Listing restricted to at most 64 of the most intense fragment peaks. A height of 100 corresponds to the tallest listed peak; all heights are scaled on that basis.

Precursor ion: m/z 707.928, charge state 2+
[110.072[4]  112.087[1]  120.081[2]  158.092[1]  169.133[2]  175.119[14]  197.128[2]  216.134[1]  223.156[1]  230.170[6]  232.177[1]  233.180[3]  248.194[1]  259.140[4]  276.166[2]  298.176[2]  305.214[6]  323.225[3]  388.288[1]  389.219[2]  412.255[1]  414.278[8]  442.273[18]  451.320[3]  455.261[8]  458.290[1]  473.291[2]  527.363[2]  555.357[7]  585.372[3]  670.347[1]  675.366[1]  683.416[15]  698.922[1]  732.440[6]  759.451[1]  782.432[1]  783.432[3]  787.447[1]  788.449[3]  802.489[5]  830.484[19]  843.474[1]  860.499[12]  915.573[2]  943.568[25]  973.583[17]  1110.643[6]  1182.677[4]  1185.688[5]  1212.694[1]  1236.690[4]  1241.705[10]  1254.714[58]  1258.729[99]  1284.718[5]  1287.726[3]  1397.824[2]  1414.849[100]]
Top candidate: [TMTpro]-HIQFIPVTR
Match confidence: secure
Matched intensity: 55%; Protein: Dystroglycan 1 (DAG1, A0A9F2KW30); Taxon: Python bivittatus; Precursor neutral mass: 1413.841 Da; Order not shown by the fragments: P6-V7
Labelled peaks:
- 110.072: Imm-H
- 112.087: Imm-R-NH3
- 120.081: Imm-F
- 158.092: y1-NH3
- 175.119: y1
- 259.140: y2-NH3
- 276.166: y2
- 298.176: internal PVT
- 305.214: cleaved tag
- 389.219: internal IQF
- 414.278: a1
- 442.273: b1
- 455.261: y4-NH3
- 527.363: a2
- 555.357: b2
- 585.372: y5
- 683.416: b3
- 698.922: precursor-H2O 2+
- 732.440: y6
- 802.489: a4
- 830.484: b4
- 843.474: y7-NH3
- 860.499: y7
- 915.573: a5
- 943.568: b5
- 973.583: y8
- 1414.849: precursor

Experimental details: Sample origin: Python bivittatus. Sample details: material: heart ventricle tissue; mixed: pooled feeding timepoints (TMT multiplex). Proteins were proteolysed with trypsin. Mass spectrometer used: Q Exactive HF-X. Peaks come from MaxQuant's processed lists, in which most multiply charged fragments are given as 1+.